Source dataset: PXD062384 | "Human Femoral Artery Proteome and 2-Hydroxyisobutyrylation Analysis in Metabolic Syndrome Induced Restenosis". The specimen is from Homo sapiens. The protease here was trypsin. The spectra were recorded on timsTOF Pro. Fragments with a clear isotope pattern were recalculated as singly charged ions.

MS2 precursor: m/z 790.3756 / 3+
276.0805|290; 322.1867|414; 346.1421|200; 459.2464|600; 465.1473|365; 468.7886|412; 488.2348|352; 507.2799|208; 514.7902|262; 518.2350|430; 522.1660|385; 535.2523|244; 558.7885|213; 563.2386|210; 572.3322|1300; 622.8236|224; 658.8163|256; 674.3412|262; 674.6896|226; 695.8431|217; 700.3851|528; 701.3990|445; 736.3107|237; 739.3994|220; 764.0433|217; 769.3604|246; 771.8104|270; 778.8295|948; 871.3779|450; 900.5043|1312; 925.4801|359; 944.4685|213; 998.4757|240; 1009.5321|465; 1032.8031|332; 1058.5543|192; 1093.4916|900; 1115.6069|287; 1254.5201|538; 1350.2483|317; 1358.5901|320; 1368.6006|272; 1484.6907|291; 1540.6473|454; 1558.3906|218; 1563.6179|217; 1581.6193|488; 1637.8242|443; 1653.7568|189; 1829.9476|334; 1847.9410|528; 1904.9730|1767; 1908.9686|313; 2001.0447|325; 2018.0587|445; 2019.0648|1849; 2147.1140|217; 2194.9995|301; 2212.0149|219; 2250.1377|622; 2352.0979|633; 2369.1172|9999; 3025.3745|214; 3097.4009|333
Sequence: C[Cysteinyl]ELGPLHQQESQSLQLHFR
How sure: 0.90
Elemental formula: C100H157N31O32S2
Backbone bonds with an ion: 15 of 18
From protein: Integrin alpha-5 (ITGA5, P08648)
Precursor neutral mass: 2368.105 Da
Stretches of unproven order: P5-L6, H7-Q9
Labelled peaks: 322.1867 y2, 459.2464 y3, 572.3322 y4, 700.3851 y5, 900.5043 y7, 514.7902 y8(2+), 1115.6069 y9, 622.8236 y10(2+), 1637.8242 y13, 1847.9410 y15, 1904.9730 y16, 2018.0587 y17, 1009.5321 y17(2+), 2147.1140 y18, 465.1473 b3, 522.1660 b4, 563.2386 b9(2+), 1254.5201 b10, 778.8295 b13(2+), 2194.9995 b18, 1829.9476 y15-H2O, 944.4685 y16-NH3(2+), 2001.0447 y17-NH3, 2369.1172 prec